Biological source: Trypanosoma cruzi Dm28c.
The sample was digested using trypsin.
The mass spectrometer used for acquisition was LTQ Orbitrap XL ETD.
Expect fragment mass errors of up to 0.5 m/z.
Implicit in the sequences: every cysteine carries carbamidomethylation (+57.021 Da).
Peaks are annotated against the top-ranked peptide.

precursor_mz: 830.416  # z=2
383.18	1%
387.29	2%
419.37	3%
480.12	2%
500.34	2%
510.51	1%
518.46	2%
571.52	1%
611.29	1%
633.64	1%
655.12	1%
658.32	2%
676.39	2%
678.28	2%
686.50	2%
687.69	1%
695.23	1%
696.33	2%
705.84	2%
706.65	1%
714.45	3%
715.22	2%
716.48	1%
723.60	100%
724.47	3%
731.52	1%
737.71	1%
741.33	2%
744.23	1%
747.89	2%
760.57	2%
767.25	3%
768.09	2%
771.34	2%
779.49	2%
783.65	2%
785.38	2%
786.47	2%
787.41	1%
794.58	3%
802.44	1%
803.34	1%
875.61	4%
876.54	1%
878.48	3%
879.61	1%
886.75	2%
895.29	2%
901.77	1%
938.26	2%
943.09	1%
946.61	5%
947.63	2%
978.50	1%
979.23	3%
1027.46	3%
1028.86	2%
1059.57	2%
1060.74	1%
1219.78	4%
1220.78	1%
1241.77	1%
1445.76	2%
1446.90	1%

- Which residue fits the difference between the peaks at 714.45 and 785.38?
  They sit 70.93 apart, and that matches alanine (A) (residue mass 71.04).

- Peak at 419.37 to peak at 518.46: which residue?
  That is a gap of 99.09, so it matches valine (V) (residue mass 99.07).

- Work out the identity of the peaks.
  419.37 = y4, 518.46 = y5 +V, 875.61 = y8 +DEI, 946.61 = y9 +A, 1219.78 = y11 +CL, 723.60 = y13++ +PE, 714.45 = b6, 785.38 = b7 +A, 876.54 = y8 isotope, 947.63 = y9 isotope, 1220.78 = y11 isotope

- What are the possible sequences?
  TLPECLADEIVNASK (secure)

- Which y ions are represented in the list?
  y4, y5, y8, y9, y11 and y13.